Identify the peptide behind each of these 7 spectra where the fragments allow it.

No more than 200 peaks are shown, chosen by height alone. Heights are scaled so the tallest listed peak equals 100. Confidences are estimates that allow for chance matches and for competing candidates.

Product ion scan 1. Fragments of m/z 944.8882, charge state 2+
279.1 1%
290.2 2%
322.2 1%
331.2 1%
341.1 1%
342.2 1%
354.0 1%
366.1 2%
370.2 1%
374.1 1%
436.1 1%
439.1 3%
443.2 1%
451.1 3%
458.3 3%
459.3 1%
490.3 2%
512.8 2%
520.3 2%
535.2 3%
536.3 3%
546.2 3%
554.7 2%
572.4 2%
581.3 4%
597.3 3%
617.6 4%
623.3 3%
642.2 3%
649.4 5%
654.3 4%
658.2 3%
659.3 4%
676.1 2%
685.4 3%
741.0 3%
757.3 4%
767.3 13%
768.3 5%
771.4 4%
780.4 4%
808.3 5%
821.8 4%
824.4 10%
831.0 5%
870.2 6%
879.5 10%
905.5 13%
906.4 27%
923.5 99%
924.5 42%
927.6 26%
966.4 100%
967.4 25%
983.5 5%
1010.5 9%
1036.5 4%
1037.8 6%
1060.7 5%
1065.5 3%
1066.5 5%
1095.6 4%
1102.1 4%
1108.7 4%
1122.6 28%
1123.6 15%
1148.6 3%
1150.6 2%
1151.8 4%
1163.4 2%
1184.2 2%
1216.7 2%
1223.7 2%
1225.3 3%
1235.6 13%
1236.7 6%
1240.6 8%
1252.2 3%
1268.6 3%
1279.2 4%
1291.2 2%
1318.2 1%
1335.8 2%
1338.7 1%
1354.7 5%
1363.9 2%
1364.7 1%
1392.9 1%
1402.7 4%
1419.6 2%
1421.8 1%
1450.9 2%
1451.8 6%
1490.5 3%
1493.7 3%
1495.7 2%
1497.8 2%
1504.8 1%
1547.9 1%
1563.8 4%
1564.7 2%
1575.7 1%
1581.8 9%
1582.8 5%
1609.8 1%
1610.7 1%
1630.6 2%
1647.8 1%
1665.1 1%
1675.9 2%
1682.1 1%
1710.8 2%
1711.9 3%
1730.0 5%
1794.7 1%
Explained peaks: y4 at 535.2, y5 +N at 649.4, y7 +TE at 879.5, y8 +S at 966.4, y9 +V at 1065.5, y10 +G at 1122.6, y11 +L at 1235.6, b3 +DYC[Carbamidomethyl] at 439.1, b5 +SQ at 654.3, b6 +L at 767.3, b7 +G at 824.4, b8 +V at 923.5, b9 +S at 1010.5, b11 +TE at 1240.6, b12 +N at 1354.7, b14 +NL at 1581.8, b15 +T[Formyl] at 1710.8, y2-H2O at 290.2, b8-H2O at 905.5, b8-NH3 at 906.4, b11-NH3 at 1223.7, b13-NH3 at 1451.8, b14-H2O at 1563.8, b6 M+1 at 768.3, b8 M+1 at 924.5, y8 M+1 at 967.4, y10 M+1 at 1123.6, y11 M+1 at 1236.7, b14 M+1 at 1582.8
Best hit: DYC[Carbamidomethyl]SQLGVSTENNLT[Formyl]C[Carbamidomethyl]
Match confidence: 90%

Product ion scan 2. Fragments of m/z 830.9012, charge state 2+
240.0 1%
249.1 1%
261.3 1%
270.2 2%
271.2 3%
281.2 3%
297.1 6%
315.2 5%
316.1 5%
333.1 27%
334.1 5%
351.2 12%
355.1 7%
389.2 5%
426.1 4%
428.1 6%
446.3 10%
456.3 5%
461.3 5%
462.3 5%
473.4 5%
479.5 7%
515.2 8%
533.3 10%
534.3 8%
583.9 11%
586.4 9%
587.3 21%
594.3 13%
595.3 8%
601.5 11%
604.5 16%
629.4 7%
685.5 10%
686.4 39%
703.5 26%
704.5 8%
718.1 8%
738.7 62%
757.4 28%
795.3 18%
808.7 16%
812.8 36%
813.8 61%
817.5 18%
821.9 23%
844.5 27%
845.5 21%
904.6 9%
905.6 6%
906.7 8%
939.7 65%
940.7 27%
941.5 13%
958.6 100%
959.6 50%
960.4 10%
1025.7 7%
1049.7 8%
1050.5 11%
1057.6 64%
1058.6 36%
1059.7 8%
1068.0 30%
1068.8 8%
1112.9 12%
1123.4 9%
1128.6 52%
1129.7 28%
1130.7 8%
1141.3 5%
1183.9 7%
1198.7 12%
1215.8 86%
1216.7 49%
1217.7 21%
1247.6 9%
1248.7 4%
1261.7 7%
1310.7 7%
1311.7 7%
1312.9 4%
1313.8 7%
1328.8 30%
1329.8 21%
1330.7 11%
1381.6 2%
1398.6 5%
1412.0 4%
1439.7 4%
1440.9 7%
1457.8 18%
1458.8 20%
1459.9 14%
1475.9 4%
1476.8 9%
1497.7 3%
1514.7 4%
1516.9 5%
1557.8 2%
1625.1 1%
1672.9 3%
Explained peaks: y3 +FGK at 351.2, y5 +S[Formyl]Q at 594.3, y6 +Y at 757.4, y7 +S at 844.5, y8 +N at 958.6, y9 +V at 1057.6, y10 +A at 1128.6, y11 +S at 1215.8, y12 +L at 1328.8, y13 +F at 1475.9, y13++ at 738.7, b3 +NAF at 333.1, b4 +L at 446.3, b5 +S at 533.3, b6 +A at 604.5, b7 +V at 703.5, b8 +N at 817.5, b9 +S at 904.6, b14 at 1514.7, y4-H2O at 461.3, y4-NH3 at 462.3, y11-NH3 at 1198.7, y13-NH3 at 1458.8, b3-H2O at 315.2, b5-H2O at 515.2, b6-H2O at 586.4, b6-NH3 at 587.3, b7-H2O at 685.5, b7-NH3 at 686.4, b10-H2O at 1049.7, b10-NH3 at 1050.5, b13-H2O at 1439.7, b13-NH3 at 1440.9, b14-NH3 at 1497.7, b13 or y13-H2O at 1457.8, precursor-H2O++ at 821.9, b7 M+1 at 704.5, b9 M+1 at 905.6, y8 M+1 at 959.6, y9 M+1 at 1058.6, y10 M+1 at 1129.7, y11 M+1 at 1216.7, y12 M+1 at 1329.8, y13-NH3 M+1 at 1459.9
Best hit: NAFLSAVNSYS[Formyl]QFGK
Match confidence: 90%

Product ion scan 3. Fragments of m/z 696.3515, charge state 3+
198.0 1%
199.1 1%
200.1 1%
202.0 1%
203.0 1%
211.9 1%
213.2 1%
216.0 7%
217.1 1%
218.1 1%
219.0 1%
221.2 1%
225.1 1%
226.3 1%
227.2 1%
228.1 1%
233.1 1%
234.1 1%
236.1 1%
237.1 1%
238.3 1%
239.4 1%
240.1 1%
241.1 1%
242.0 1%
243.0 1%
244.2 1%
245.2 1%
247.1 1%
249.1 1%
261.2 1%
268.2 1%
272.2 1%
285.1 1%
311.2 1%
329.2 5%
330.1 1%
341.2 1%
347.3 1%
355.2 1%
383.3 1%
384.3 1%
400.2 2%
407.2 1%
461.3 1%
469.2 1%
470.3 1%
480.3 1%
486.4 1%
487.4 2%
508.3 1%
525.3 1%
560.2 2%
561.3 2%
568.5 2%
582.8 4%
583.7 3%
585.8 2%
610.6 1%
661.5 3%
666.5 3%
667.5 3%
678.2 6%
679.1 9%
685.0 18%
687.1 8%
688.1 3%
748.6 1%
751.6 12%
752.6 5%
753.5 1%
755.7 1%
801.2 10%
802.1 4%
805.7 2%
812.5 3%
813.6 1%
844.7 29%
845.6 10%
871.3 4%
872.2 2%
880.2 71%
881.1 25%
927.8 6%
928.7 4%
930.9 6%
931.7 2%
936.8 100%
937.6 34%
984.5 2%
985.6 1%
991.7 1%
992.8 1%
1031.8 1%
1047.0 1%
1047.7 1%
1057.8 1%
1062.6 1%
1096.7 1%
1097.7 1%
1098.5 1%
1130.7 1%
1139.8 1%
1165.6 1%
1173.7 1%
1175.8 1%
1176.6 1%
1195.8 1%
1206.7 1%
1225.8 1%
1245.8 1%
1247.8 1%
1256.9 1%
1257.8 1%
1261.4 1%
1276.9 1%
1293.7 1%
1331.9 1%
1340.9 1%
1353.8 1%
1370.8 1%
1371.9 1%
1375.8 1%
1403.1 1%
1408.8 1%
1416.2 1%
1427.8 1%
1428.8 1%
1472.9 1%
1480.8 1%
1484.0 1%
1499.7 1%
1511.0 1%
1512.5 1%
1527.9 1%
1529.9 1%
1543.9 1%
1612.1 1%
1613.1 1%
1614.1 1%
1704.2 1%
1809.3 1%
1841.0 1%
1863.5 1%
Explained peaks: y10++ at 560.2, y12++ +NV at 666.5, y14++ +VA at 751.6, y15++ +V at 801.2, y16++ +S at 844.7, y17++ +A at 880.2, y18++ +I at 936.8, b2 +SQ at 216.0, b3 +I at 329.2, b4 +A at 400.2, b7 +SVV at 685.0
Best hit: SQIASVVANVFSNTSVAENK with a sodium ion in place of a proton (+21.982 Da); the site is not settled
Match confidence: 40%
Next best: another sequence or form (confidence 60%)

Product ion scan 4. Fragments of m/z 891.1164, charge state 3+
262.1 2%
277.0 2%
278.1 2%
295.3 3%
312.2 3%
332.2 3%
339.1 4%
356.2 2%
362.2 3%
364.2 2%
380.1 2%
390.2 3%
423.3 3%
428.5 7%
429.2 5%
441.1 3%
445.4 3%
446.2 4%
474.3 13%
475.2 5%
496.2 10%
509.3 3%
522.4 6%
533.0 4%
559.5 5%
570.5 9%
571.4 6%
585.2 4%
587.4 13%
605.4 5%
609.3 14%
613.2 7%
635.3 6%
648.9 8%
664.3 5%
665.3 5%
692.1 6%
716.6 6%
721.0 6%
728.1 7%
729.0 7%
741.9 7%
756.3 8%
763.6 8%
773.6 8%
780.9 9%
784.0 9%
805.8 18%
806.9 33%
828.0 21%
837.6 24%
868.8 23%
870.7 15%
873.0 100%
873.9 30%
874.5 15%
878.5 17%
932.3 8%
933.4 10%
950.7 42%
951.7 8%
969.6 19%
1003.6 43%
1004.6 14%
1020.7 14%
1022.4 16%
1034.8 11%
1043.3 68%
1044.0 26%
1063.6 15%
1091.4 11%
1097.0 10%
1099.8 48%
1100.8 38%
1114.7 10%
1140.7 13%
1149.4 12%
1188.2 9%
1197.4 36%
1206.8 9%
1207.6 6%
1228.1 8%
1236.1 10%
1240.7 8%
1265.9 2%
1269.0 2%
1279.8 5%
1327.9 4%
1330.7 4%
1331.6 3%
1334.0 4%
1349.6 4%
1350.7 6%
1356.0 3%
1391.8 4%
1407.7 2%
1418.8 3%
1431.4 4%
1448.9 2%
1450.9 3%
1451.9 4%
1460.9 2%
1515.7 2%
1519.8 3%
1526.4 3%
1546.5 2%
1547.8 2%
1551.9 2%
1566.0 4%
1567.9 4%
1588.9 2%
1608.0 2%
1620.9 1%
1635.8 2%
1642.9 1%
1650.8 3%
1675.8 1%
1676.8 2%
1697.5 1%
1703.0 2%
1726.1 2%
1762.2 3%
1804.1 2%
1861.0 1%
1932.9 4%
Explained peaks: y2 +HR at 312.2, y4 +PI at 522.4, y5 +S at 609.3, y8 +GTT at 868.8, y14 at 1450.9, y15 +D at 1566.0, y20++ at 1043.3, y21++ +L at 1099.8, y22++ +V at 1149.4, y24++ +FN at 1279.8, b4 at 474.3, b5 +L at 587.4, b7 +GE at 773.6, b8 +P at 870.7, b13 at 1391.8, b17 at 1804.1, b18 +G at 1861.0, y2-NH3 at 295.3, y23-H2O++ at 1197.4, b5-NH3 at 570.5, y9 or b9 at 969.6, b4 M+1 at 475.2
Best hit: IFNVLGEPVDDLGPVDTGTTSPIHR with a sodium ion in place of a proton (+21.982 Da); the site is not settled
Match confidence: 90%

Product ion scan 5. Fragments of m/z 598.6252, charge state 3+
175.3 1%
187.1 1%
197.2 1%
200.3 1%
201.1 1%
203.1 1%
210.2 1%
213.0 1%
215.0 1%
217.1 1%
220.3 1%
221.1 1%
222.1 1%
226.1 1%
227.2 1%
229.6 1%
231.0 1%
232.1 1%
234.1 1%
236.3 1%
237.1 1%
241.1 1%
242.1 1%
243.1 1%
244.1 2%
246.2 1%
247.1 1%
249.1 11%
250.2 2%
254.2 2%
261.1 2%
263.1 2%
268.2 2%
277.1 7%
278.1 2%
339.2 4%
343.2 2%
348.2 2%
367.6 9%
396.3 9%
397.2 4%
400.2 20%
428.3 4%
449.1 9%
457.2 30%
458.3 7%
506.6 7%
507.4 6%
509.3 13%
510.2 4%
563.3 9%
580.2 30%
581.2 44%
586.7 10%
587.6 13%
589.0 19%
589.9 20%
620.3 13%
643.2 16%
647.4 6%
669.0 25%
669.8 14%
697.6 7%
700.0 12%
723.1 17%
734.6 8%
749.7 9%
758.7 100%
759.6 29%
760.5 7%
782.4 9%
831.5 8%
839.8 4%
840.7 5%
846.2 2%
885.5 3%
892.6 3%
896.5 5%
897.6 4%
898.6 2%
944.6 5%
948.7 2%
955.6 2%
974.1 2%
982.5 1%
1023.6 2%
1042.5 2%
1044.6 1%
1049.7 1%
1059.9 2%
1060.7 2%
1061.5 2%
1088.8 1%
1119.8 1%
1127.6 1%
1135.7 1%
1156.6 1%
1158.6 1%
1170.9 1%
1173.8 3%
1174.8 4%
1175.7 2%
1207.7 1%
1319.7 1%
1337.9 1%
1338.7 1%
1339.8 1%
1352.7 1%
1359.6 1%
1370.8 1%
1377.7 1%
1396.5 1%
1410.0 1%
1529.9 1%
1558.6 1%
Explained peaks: y4 at 400.2, y5 +G at 457.2, y6 +Y at 620.3, y7++ +N at 367.6, y9++ +N[Deamidated]Y at 506.6, y11++ +SW at 643.2, y12++ +L at 700.0, b3 +GPL at 268.2, b4 +Q at 396.3, b5 +L at 509.3, b7 +SW at 782.4, b9 +N[Deamidated]Y at 1060.7, b10++ +N at 587.6, b9-H2O at 1042.5, y8++ or b8++ at 449.1, y5 M+1 at 458.3, b5 M+1 at 510.2, b9 M+1 at 1061.5
Best hit: GPLQLSWN[Deamidated]YNYGPAGR
Match confidence: 45%
Next best: GPIQLSWN[Deamidated]YNYGPAGR (confidence 45%)
These differ only by I and L, which have the same mass.

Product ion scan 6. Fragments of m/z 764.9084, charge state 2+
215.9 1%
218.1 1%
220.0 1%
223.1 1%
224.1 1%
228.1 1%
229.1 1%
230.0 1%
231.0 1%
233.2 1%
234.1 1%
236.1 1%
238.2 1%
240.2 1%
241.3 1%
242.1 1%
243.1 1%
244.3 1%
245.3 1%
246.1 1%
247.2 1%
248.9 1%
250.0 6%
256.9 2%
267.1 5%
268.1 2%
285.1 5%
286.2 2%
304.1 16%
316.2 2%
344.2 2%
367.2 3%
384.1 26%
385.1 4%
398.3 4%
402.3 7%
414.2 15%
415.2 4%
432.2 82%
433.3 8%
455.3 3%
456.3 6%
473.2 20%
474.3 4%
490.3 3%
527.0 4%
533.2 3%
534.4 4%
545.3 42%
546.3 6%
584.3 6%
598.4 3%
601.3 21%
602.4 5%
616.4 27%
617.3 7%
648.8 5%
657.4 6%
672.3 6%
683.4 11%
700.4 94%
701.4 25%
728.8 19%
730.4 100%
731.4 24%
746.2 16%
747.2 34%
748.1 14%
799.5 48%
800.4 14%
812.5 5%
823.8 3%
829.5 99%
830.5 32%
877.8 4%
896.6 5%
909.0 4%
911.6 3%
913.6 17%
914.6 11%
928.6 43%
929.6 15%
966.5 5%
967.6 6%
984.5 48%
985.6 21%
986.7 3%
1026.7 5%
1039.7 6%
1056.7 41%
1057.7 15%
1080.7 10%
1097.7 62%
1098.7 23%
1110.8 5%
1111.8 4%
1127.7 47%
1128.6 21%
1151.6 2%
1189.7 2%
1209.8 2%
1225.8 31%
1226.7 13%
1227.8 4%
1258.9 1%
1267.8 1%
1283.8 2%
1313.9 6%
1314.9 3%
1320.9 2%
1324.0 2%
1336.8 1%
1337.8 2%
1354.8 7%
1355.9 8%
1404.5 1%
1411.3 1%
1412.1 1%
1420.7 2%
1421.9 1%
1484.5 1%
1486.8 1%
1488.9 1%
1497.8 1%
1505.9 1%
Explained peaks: y2 +ER at 304.1, y3 +Q at 432.2, y4 +L at 545.3, y5 +A at 616.4, y6 +N at 730.4, y7 +V at 829.5, y8 +V at 928.6, y9 +Q at 1056.7, y10 +A at 1127.7, y11 +V at 1226.7, b4 at 402.3, b5 +A at 473.2, b6 +Q at 601.3, b7 +V at 700.4, b8 +V at 799.5, b9 +N at 913.6, b10 +A at 984.5, b11 +L at 1097.7, b12 +Q at 1225.8, b13 +E at 1354.8, y3-H2O at 414.2, y5-H2O at 598.4, y7-NH3 at 812.5, y8-NH3 at 911.6, b3-H2O at 285.1, b4-H2O at 384.1, b5-H2O at 455.3, b6-NH3 at 584.3, b7-NH3 at 683.4, b9-NH3 at 896.6, b10-H2O at 966.5, b10-NH3 at 967.6, b11-NH3 at 1080.7, b13-NH3 at 1337.8, b4-H2O M+1 at 385.1, y3 M+1 at 433.3, b5 M+1 at 474.3, y4 M+1 at 546.3, b6 M+1 at 602.4, y5 M+1 at 617.3, b7 M+1 at 701.4, y6 M+1 at 731.4, b8 M+1 at 800.4, y7 M+1 at 830.5, b9 M+1 at 914.6, y8 M+1 at 929.6, b10 M+1 at 985.6, y9 M+1 at 1057.7, b11 M+1 at 1098.7, y10 M+1 at 1128.6, y11 M+1 at 1227.8, b13 M+1 at 1355.9
Best hit: [Carbamidomethyl]-ASSVAQVVNALQER
Match confidence: 70%
Next best: another sequence or form (confidence 30%)

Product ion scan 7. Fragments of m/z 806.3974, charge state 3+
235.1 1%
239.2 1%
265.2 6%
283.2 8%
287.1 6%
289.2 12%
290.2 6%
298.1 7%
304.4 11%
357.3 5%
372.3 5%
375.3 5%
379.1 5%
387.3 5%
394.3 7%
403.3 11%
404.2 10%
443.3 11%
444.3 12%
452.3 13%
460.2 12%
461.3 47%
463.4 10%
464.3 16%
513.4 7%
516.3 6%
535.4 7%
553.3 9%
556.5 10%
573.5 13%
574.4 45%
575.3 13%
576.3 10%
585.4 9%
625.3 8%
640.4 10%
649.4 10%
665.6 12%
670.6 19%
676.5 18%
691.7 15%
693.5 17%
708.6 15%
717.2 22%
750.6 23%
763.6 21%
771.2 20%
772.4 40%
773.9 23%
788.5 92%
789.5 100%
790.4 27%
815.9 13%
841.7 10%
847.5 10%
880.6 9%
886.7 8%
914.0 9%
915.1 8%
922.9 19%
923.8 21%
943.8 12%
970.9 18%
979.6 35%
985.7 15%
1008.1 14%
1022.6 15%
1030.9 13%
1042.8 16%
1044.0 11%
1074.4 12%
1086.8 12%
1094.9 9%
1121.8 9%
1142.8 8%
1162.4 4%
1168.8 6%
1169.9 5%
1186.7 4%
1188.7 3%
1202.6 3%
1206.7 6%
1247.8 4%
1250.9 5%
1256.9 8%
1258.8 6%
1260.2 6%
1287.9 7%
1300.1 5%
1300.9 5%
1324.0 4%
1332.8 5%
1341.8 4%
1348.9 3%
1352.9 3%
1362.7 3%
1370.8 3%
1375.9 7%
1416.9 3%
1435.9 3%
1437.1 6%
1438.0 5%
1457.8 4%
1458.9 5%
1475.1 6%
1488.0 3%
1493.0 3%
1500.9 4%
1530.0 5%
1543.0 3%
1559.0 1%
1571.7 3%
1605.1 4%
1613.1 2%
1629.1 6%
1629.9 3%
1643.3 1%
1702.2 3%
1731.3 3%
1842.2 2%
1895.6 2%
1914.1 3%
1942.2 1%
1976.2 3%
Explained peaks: y2 +NR at 289.2, y4 +GN[Deamidated] at 461.3, y5 +L at 574.4, y12++ at 717.2, b4 at 403.3, b7 +QQI at 772.4, b9 +NV at 985.7, b16++ at 922.9, y3-NH3 at 387.3, y4-H2O at 443.3, y4-NH3 at 444.3, y20-H2O++ at 1142.8, b5-H2O at 513.4, a4 at 375.3, y8 or y16++ at 943.8, y18-H2O++ or y9 at 1042.8, y5 M+1 at 575.3
Best hit: DTVSQQINVTC[Carbamidomethyl]EVQQLLGN[Deamidated]NR
Match confidence: 40%
Next best: DTVSQQINVTC[Carbamidomethyl]EVQQLLGNN[Deamidated]R (confidence 30%); DTVSQQINVTC[Carbamidomethyl]EVQQ[Deamidated]LLGNNR (confidence 25%); DTVSQQINVTC[Carbamidomethyl]EVQ[Deamidated]QLLGNNR (confidence 5%)
Positional isomers that this scan does not fully resolve.

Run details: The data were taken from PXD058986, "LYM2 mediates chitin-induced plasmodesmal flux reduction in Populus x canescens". Taxon: Populus tremula x Populus alba. Proteins were digested with trypsin. Mass spectrometer: LTQ Orbitrap Velos. Fragments were measured at unit resolution, so match them within 0.5 m/z.